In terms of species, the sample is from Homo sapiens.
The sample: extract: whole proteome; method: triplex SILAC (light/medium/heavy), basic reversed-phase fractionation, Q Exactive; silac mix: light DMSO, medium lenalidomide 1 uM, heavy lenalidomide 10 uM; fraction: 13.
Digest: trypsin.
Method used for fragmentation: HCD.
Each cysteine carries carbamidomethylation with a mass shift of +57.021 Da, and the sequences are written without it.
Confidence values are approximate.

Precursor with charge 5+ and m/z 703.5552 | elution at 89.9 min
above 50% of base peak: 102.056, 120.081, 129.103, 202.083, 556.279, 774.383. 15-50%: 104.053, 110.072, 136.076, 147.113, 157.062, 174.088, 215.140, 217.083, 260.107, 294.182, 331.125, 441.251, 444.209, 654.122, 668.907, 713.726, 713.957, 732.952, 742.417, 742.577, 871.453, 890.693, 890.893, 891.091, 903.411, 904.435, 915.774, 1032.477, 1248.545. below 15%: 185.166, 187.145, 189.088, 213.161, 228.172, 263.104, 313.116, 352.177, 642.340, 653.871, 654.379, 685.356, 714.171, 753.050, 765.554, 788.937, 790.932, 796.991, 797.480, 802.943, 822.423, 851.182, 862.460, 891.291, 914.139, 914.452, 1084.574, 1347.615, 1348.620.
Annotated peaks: [(120.081, "imm(F)"), (102.056, "imm(E)"), (129.103, "y(1)-H2O"), (774.383, "y(6)"), (556.279, "y(4)"), (202.083, "b(2)"), (174.088, "a(2)"), (331.125, "b(3)"), (136.076, "imm(Y)"), (441.251, "y(3)"), (110.072, "imm(H)"), (217.083, "internal SE"), (1248.545, "y(10)"), (294.182, "y(2)"), (147.113, "y(1)"), (1032.477, "y(8)"), (444.209, "b(4)"), (313.116, "b(3)-H2O"), (213.161, "internal IV"), (263.104, "internal FD"), (185.166, "internal IV-CO"), (352.177, "y(5)^2"), (1348.620, "y(11) isotope"), (1347.615, "y(11)"), (685.356, "b(17)^3"), (189.088, "internal SE-CO"), (228.172, "internal VK")]
First choice: NSEIVVKPNLEYKELCHLVSEEEAFDFFK, 0.99
Mods: only the fixed ones
Chemical formula: C160H241N37O50S
Precursor mass error: +6.3 ppm
Bond coverage: 13 of 28
Source protein: Pseudouridylate synthase PUS7L (PUS7L, Q9H0K6)
Organism: Homo sapiens